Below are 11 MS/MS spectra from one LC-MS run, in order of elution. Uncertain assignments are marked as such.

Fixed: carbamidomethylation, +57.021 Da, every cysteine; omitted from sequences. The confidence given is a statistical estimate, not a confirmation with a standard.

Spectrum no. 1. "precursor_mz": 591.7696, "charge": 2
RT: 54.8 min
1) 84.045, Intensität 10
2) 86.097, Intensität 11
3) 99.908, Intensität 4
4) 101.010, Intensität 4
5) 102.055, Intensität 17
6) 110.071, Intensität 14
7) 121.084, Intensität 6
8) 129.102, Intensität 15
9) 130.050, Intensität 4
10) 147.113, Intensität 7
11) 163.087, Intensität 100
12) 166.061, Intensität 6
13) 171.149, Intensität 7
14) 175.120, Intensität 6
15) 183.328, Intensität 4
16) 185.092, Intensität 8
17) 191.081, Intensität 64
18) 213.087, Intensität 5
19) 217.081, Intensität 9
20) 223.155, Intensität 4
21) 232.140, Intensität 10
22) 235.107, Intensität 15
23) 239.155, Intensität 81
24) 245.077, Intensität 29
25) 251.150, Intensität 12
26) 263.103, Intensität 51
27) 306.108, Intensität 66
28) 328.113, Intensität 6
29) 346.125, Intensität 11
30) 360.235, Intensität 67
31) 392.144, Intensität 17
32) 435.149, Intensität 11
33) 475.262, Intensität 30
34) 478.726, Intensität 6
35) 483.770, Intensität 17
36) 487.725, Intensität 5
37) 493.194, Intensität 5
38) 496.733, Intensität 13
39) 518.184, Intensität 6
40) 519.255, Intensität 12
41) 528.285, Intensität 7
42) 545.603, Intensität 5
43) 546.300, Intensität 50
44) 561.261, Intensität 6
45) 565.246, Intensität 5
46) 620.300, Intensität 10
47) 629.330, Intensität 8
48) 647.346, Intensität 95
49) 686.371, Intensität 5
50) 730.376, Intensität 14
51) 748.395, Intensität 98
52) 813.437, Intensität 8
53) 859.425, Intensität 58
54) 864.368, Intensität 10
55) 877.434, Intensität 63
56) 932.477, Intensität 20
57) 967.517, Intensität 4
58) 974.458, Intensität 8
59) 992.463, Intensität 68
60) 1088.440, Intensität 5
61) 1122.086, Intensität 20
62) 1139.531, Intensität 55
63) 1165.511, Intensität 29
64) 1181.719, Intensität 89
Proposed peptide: [Carbamyl]-FDETTADGRK (confidence 0.90)
Molecular formula: C48H75N15O20; Matched intensity: 62%; Backbone bonds with an ion: 8 of 9; Protein match: Fatty acid-binding protein 5 (Fabp5, P55053); Position in protein: 73-82
Fragment assignments:
mz,ion
147.113,y1 +K
360.235,y3 +GR
475.262,y4 +D
546.300,y5 +A
647.346,y6 +T
748.395,y7 +T
877.434,y8 +E
992.463,y9 +D
496.733,y9^2+
191.081,b1 +[Carbamyl]-F
306.108,b2 +D
435.149,b3 +E
129.102,y1-H2O
528.285,y5-H2O
629.330,y6-H2O
730.376,y7-H2O
859.425,y8-H2O
974.458,y9-H2O
487.725,y9-H2O^2+
518.184,b4-H2O
163.087,a1
217.081,internal-DE-CO
245.077,internal-DE
328.113,internal-DET-H2O
346.125,internal-DET
84.045,imm(E-H2O)
102.055,imm(E)

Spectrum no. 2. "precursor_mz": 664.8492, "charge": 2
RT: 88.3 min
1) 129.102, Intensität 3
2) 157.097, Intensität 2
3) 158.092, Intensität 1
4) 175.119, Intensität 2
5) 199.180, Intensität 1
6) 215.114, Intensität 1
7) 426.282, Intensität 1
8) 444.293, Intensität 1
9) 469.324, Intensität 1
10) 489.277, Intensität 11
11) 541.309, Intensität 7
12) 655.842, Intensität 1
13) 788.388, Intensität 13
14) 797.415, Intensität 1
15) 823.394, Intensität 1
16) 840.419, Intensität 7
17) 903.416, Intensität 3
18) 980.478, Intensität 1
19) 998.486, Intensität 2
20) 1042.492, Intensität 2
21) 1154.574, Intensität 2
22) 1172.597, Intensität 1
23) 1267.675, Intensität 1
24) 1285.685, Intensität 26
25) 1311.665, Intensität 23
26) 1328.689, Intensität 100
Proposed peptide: [Carbamyl]-LLRDPSDASVGR (confidence 0.85); else other (confidence 0.15)
Molecular formula: C54H93N19O20; Matched intensity: 75%; Backbone bonds with an ion: 6 of 11; Protein match: Secretogranin-1 (Chgb, O35314); Position in protein: 85-96
Fragment assignments:
mz,ion
175.119,y1 +R
489.277,y5
788.388,y8 +PSD
903.416,y9 +D
1172.597,y11 +LR
157.097,b1 +[Carbamyl]-L
426.282,b3 +LR
541.309,b4 +D
840.419,b7 +PSD
998.486,b9 +AS
1154.574,b11 +VG
158.092,y1-NH3
215.114,y2-NH3
1042.492,y10-NH3
823.394,b7-NH3
980.478,b9-H2O
129.102,a1
655.842,precursor-H2O^2+
1328.689,precursor

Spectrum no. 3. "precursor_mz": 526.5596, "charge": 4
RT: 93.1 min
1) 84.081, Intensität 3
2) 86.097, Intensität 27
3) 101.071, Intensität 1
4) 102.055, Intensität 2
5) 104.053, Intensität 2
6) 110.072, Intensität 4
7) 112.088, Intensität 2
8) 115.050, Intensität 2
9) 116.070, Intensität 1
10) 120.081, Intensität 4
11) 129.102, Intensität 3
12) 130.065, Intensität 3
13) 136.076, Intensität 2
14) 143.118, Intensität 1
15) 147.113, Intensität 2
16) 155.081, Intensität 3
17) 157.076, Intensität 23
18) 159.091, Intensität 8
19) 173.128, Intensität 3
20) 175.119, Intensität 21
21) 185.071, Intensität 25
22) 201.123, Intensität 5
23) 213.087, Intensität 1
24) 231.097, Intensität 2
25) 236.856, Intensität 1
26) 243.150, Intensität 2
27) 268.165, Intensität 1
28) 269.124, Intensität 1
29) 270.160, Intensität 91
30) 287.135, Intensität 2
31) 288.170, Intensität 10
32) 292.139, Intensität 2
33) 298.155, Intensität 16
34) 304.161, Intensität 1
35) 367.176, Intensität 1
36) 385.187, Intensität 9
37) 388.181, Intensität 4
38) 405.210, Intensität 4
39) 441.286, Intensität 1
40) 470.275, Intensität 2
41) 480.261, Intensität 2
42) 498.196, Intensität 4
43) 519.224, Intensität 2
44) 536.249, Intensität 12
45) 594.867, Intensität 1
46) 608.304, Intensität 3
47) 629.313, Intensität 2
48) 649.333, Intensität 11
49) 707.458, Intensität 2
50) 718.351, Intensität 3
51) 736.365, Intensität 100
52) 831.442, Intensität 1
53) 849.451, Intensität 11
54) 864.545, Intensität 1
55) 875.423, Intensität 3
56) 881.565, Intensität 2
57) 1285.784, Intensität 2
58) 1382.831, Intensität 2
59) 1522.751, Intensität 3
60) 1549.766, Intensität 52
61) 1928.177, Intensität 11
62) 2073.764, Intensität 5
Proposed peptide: PGLAGPDLPPGHIPIQVIRR (confidence 0.90)
Molecular formula: C96H159N29O24; Matched intensity: 14%; Backbone bonds with an ion: 8 of 19; Protein match: BAG family molecular chaperone regulator 3 (Bag3, A6IA08); Position in protein: 327-346
Fragment assignments:
mz,ion
175.119,y1 +R
881.565,y7
441.286,y7^2+
594.867,y10^2+ +GHI
1285.784,y11 +P
1382.831,y12 +P
155.081,b2 +PG
268.165,b3 +L
608.304,b7
864.545,y7-NH3
86.097,imm(L/I)
101.071,imm(Q)
110.072,imm(H)
112.088,imm(R-NH3)

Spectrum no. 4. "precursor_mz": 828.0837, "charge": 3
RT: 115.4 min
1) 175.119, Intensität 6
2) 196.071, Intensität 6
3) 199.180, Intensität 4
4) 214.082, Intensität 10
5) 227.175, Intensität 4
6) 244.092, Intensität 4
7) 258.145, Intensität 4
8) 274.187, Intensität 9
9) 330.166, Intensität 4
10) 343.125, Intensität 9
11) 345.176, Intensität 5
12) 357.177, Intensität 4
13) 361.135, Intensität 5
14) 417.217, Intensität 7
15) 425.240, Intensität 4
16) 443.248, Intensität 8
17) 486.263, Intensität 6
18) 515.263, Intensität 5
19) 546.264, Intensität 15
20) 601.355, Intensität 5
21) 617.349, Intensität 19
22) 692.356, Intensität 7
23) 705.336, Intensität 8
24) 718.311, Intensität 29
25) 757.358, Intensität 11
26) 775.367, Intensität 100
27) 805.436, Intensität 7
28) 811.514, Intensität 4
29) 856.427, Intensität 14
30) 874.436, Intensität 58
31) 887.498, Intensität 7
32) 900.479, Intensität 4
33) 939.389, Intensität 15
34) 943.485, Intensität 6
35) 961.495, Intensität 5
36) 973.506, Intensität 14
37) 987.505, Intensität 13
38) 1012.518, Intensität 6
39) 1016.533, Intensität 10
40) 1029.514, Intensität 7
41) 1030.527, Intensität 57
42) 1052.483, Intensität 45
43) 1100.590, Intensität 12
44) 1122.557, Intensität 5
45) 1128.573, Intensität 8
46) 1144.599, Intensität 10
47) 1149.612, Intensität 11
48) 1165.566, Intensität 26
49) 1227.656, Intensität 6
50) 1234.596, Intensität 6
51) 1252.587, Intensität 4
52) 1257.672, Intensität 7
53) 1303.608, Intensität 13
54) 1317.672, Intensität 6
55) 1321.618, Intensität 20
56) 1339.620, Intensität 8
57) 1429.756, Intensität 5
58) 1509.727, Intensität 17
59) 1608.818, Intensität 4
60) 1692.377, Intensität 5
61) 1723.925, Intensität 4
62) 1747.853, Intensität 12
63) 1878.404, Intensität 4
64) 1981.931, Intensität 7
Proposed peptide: [Carbamyl]-STEPCAHLLISSIGVVGTAEQNR (confidence 0.80); else other (confidence 0.20)
Fragment assignments:
mz,ion
175.119,y1 +R
417.217,y3 +QN
546.264,y4 +E
775.367,y7 +GTA
874.436,y8 +V
973.506,y9 +V
1030.527,y10 +G
1317.672,y13 +SSI
361.135,b3 +[Carbamyl]-STE
939.389,b8
1052.483,b9 +L
1165.566,b10 +I
1252.587,b11 +S
1339.620,b12 +S
1509.727,b14 +IG
1608.818,b15 +V
757.358,y7-H2O
856.427,y8-H2O
1012.518,y10-H2O
214.082,b2-H2O
343.125,b3-H2O
1234.596,b11-H2O
1321.618,b12-H2O
199.180,internal-LL-CO
227.175,internal-LL
258.145,internal-SIG
345.176,internal-SSIG
692.356,internal-PCAHLL

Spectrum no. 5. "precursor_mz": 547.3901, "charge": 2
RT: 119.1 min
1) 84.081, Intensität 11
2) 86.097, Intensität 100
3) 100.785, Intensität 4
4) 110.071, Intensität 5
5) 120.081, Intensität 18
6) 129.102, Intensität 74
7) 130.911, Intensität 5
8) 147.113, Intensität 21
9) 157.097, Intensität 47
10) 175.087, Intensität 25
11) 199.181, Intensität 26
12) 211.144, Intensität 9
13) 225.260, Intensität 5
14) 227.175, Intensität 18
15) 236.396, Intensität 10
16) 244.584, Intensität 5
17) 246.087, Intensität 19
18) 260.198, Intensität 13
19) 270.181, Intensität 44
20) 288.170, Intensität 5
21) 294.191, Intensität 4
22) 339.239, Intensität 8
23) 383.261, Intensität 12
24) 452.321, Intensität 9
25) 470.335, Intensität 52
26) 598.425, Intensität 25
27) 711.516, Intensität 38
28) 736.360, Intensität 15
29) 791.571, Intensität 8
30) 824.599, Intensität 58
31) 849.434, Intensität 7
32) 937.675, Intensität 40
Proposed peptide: [Carbamyl]-IILLKPIIK (confidence 0.90)
Molecular formula: C54H100N12O11; Matched intensity: 82%; Backbone bonds with an ion: 7 of 8; Protein match: Cytoskeleton-associated protein 5 (Ckap5, A0A8I6ALB1); Position in protein: 159-167
Fragment assignments:
mz,ion
147.113,y1 +K
260.198,y2 +I
470.335,y4 +PI
598.425,y5 +K
711.516,y6 +L
824.599,y7 +L
937.675,y8 +I
157.097,b1 +[Carbamyl]-I
270.181,b2 +I
383.261,b3 +L
452.321,y4-H2O
129.102,a1
199.181,internal-IL-CO
211.144,internal-PI
227.175,internal-IL
339.239,internal-LKP
84.081,imm(K-NH3)
86.097,imm(L/I)

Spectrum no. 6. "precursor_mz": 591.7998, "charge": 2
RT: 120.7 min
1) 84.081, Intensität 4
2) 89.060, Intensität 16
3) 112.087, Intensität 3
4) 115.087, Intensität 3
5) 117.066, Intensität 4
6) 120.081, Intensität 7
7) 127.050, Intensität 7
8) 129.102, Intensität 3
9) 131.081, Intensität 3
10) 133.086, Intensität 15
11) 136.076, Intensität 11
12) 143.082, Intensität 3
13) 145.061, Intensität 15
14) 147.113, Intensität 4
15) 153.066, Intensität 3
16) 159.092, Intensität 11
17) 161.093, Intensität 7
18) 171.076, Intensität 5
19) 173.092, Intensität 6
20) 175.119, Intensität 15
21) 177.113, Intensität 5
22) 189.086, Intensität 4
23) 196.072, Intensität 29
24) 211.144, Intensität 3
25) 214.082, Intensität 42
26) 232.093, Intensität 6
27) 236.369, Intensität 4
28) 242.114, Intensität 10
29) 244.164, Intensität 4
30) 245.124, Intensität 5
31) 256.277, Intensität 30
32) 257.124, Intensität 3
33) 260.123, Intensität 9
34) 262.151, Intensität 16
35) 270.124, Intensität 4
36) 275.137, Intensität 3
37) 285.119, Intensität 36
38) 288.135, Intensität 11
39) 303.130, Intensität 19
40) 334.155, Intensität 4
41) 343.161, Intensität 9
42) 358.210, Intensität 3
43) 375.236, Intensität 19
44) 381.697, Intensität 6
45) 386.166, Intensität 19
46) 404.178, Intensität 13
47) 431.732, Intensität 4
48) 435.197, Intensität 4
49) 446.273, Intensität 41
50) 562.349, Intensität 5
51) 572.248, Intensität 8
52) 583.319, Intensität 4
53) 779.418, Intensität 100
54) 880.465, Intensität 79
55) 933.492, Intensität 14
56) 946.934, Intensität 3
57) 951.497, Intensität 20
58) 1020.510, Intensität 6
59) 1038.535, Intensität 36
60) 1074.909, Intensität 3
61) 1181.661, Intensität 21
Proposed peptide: [Carbamyl]-TSATWFALSR (confidence 0.90)
Molecular formula: C53H79N15O16; Matched intensity: 73%; Backbone bonds with an ion: 8 of 9
Fragment assignments:
mz,ion
175.119,y1 +R
262.151,y2 +S
375.236,y3 +L
446.273,y4 +A
779.418,y6 +WF
880.465,y7 +T
951.497,y8 +A
1038.535,y9 +S
145.061,b1 +[Carbamyl]-T
232.093,b2 +S
303.130,b3 +A
404.178,b4 +T
245.124,y2-NH3
358.210,y3-NH3
381.697,y6-NH3^2+
431.732,y7-H2O^2+
933.492,y8-H2O
214.082,b2-H2O
285.119,b3-H2O
386.166,b4-H2O
572.248,b5-H2O
117.066,a1
275.137,a3
173.092,internal-AT
242.114,internal-SAT-H2O
260.123,internal-SAT
270.124,internal-TW-H2O
288.135,internal-TW
334.155,internal-WF
112.087,imm(R-NH3)
120.081,imm(F)
159.092,imm(W)

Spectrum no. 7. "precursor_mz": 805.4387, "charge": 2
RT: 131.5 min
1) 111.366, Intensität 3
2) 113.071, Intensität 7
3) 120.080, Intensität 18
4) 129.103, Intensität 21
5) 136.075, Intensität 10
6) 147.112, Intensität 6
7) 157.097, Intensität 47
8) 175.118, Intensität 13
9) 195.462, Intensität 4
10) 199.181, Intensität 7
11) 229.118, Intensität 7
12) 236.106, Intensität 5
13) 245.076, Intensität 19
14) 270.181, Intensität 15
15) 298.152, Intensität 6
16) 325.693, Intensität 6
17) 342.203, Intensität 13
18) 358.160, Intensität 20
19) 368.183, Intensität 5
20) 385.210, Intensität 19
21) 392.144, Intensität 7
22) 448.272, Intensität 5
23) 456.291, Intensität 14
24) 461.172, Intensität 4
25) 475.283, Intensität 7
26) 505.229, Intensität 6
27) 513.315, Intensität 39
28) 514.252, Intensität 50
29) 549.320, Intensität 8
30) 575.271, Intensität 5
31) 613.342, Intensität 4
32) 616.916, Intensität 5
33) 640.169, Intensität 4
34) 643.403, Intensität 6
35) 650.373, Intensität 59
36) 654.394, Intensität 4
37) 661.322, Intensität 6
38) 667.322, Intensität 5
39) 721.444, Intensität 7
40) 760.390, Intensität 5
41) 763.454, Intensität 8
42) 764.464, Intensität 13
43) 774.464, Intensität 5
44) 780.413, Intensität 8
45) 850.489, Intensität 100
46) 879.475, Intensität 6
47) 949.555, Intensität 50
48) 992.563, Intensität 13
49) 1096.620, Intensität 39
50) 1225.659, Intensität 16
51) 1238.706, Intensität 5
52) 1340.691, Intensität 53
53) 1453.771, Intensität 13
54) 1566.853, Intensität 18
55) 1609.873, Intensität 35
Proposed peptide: [Carbamyl]-LLDEFVSLHGPALR (confidence 0.85); else other (confidence 0.15)
Molecular formula: C73H116N20O21; Matched intensity: 78%; Backbone bonds with an ion: 11 of 13; Protein match: Tubulin tyrosine ligase like 12 (Ttll12, D4A1Q9); Position in protein: 71-84
Fragment assignments:
mz,ion
175.118,y1 +R
456.291,y4 +PAL
513.315,y5 +G
650.373,y6 +H
763.454,y7 +L
850.489,y8 +S
949.555,y9 +V
475.283,y9^2+
1096.620,y10 +F
1225.659,y11 +E
613.342,y11^2+
1340.691,y12 +D
1453.771,y13 +L
157.097,b1 +[Carbamyl]-L
270.181,b2 +L
385.210,b3 +D
514.252,b4 +E
661.322,b5 +F
760.390,b6 +V
129.103,a1
1609.873,precursor
229.118,internal-LD
245.076,internal-DE
358.160,internal-LDE
392.144,internal-DEF
505.229,internal-LDEF
120.080,imm(F)

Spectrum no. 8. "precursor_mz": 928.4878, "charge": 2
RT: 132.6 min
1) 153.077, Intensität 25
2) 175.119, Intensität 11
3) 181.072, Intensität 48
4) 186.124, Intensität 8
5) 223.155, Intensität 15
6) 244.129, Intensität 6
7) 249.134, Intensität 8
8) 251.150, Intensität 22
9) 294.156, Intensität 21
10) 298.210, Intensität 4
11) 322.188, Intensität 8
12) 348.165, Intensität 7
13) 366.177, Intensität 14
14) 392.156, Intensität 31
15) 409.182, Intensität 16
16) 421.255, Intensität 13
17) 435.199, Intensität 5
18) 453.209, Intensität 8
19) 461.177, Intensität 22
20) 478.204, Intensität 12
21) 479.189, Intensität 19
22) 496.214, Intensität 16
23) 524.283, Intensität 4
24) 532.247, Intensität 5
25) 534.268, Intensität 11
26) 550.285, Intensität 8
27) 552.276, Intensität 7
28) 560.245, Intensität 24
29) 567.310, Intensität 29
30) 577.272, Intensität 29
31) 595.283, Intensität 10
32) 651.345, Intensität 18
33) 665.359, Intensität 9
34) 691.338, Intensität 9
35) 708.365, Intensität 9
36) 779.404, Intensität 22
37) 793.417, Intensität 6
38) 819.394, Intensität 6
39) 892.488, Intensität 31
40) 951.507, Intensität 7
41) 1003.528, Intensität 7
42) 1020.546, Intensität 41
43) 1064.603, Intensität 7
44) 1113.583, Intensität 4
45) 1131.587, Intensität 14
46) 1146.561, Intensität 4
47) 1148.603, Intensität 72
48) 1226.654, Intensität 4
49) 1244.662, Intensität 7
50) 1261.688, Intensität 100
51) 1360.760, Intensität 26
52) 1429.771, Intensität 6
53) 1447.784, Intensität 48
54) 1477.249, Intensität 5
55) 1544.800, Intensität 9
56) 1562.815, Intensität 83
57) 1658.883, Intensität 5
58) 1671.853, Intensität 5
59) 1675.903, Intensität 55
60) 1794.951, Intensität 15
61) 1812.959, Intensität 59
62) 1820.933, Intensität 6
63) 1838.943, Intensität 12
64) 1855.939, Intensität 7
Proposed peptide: [Carbamyl]-HLDSVLQQLQTEVFR (confidence 0.90)
Molecular formula: C81H130N24O26; Matched intensity: 65%; Backbone bonds with an ion: 13 of 14; Protein match: Insulin-like growth factor-binding protein 6 (Igfbp6, P35572); Position in protein: 151-165
Fragment assignments:
mz,ion
175.119,y1 +R
322.188,y2 +F
421.255,y3 +V
651.345,y5 +TE
779.404,y6 +Q
892.488,y7 +L
1020.546,y8 +Q
1148.603,y9 +Q
1261.688,y10 +L
1360.760,y11 +V
1447.784,y12 +S
1562.815,y13 +D
1675.903,y14 +L
181.072,b1 +[Carbamyl]-H
294.156,b2 +L
409.182,b3 +D
496.214,b4 +S
595.283,b5 +V
708.365,b6 +L
1003.528,y8-NH3
1131.587,y9-NH3
1244.662,y10-NH3
1429.771,y12-H2O
1544.800,y13-H2O
1658.883,y14-NH3
478.204,b4-H2O
577.272,b5-H2O
819.394,b7-NH3
153.077,a1

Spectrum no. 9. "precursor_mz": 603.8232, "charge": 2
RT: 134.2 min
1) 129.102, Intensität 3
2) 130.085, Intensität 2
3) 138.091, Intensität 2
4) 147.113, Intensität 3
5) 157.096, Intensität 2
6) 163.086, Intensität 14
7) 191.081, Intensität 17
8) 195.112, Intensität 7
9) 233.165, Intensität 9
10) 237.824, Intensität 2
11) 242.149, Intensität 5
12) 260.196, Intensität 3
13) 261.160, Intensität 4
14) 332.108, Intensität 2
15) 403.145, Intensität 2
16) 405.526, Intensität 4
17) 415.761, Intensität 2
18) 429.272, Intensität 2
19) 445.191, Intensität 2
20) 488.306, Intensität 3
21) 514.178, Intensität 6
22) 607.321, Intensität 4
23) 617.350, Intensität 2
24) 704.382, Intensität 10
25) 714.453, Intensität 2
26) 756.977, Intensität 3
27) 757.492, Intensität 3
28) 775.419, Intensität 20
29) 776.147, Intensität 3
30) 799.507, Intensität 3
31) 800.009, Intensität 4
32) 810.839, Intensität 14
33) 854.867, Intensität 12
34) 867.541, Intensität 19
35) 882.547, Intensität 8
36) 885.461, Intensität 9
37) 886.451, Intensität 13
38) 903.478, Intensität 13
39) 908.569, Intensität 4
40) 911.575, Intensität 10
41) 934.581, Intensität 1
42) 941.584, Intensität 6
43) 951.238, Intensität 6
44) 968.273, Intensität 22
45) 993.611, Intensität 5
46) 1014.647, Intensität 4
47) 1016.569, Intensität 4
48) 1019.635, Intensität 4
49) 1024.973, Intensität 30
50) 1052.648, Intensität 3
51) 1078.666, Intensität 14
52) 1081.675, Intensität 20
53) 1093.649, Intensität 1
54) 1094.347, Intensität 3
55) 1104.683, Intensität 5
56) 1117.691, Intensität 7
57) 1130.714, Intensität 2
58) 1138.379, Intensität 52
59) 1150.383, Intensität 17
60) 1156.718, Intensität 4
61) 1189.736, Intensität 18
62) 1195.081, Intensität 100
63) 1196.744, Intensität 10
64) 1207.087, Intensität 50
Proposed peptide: [Carbamyl]-FIQASEDLLK (confidence 0.90)
Molecular formula: C54H87N13O18; Matched intensity: 18%; Backbone bonds with an ion: 8 of 9; Protein match: Nucleoside diphosphate kinase A (Nme1, Q05982); Position in protein: 40-49
Fragment assignments:
mz,ion
147.113,y1 +K
260.196,y2 +L
488.306,y4 +DL
617.350,y5 +E
704.382,y6 +S
775.419,y7 +A
903.478,y8 +Q
1016.569,y9 +I
191.081,b1 +[Carbamyl]-F
129.102,y1-H2O
130.085,y1-NH3
885.461,y8-H2O
886.451,y8-NH3
163.086,a1

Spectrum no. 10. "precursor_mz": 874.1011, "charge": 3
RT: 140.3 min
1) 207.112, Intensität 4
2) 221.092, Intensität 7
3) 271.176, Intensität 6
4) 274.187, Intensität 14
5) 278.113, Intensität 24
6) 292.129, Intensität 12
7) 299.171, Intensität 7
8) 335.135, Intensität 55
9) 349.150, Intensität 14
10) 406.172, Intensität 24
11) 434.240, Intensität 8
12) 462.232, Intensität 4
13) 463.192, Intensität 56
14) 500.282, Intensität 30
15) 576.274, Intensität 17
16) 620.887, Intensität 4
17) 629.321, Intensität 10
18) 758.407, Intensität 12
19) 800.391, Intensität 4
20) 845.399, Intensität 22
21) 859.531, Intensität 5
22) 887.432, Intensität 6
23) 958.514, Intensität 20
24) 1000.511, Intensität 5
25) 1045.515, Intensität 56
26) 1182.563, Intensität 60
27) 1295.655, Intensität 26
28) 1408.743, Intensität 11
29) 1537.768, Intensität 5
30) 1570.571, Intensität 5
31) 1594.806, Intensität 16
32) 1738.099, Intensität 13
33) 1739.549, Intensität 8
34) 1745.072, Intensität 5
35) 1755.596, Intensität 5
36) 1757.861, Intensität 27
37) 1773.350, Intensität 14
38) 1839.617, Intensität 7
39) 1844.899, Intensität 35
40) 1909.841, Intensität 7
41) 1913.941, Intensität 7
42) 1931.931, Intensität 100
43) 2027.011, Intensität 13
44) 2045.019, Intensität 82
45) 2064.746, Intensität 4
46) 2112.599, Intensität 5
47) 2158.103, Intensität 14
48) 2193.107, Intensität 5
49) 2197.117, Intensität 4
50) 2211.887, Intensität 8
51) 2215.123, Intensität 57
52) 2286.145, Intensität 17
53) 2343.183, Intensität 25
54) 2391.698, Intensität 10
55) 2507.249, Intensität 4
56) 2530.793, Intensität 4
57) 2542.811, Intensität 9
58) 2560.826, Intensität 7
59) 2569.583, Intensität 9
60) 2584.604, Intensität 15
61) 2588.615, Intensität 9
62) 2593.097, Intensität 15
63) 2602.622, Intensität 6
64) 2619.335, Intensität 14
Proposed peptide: [Carbamyl]-AYGAGLLSSYGELLHSLSEEPEVR (confidence 0.90)
Molecular formula: C115H178N30O40; Matched intensity: 75%; Backbone bonds with an ion: 17 of 23; Protein match: Tyrosine 3-monooxygenase (Th, P04177); Position in protein: 388-411
Fragment assignments:
mz,ion
274.187,y2 +VR
500.282,y4 +PE
629.321,y5 +E
845.399,y7 +SE
1045.515,y9 +SL
1182.563,y10 +H
1295.655,y11 +L
1408.743,y12 +L
1594.806,y14 +GE
1757.861,y15 +Y
1844.899,y16 +S
1931.931,y17 +S
2045.019,y18 +L
2158.103,y19 +L
2215.123,y20 +G
2286.145,y21 +A
2343.183,y22 +G
278.113,b2 +[Carbamyl]-AY
335.135,b3 +G
406.172,b4 +A
463.192,b5 +G
576.274,b6 +L
2027.011,y18-H2O
2197.117,y20-H2O
221.092,internal-YG
292.129,internal-YGA
299.171,internal-GAGL
349.150,internal-YGAG

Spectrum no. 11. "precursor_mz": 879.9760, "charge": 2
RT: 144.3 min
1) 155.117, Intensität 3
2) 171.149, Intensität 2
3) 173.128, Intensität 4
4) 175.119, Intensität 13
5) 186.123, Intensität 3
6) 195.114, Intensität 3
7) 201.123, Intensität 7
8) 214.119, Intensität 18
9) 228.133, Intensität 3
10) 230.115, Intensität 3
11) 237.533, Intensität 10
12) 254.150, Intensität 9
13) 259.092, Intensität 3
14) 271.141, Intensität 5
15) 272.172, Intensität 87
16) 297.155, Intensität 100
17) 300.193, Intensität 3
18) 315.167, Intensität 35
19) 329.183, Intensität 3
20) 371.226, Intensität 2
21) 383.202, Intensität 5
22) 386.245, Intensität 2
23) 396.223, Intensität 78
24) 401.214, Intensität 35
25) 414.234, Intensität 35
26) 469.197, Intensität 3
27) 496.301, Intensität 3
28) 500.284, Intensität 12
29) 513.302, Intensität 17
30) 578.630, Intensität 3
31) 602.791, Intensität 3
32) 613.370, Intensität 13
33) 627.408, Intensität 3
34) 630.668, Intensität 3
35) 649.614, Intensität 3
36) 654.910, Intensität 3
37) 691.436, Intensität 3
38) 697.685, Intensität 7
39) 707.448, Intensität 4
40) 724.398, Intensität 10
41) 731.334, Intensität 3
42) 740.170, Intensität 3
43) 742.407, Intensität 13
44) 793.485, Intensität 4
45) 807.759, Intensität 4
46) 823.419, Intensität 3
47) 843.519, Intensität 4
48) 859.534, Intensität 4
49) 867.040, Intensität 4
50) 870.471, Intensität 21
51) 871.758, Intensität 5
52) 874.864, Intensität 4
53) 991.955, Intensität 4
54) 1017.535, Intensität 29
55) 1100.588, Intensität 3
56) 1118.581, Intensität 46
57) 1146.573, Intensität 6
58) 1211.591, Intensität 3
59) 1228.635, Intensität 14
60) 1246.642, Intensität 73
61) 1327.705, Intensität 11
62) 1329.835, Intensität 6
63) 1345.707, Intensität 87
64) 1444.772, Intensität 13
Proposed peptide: [Carbamyl]-GLTVVQTFQELVEPR (confidence 0.85); else other (confidence 0.15)
Molecular formula: C78H127N21O25; Matched intensity: 86%; Backbone bonds with an ion: 13 of 14
Fragment assignments:
mz,ion
175.119,y1 +R
272.172,y2 +P
401.214,y3 +E
500.284,y4 +V
613.370,y5 +L
870.471,y7 +QE
1118.581,y9 +TF
1246.642,y10 +Q
1345.707,y11 +V
1444.772,y12 +V
214.119,b2 +[Carbamyl]-GL
315.167,b3 +T
414.234,b4 +V
513.302,b5 +V
742.407,b7 +QT
1017.535,b9 +FQ
1146.573,b10 +E
383.202,y3-H2O
1100.588,y9-H2O
1228.635,y10-H2O
1327.705,y11-H2O
297.155,b3-H2O
396.223,b4-H2O
724.398,b7-H2O
186.123,a2
173.128,internal-TV-CO
201.123,internal-TV
228.133,internal-VQ
230.115,internal-QT
300.193,internal-TVV
329.183,internal-VQT

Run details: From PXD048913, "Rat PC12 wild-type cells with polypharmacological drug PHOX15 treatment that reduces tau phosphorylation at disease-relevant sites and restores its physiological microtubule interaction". The sample derives from Rattus norvegicus. Cleaved with trypsin. The instrument in this experiment was Q Exactive.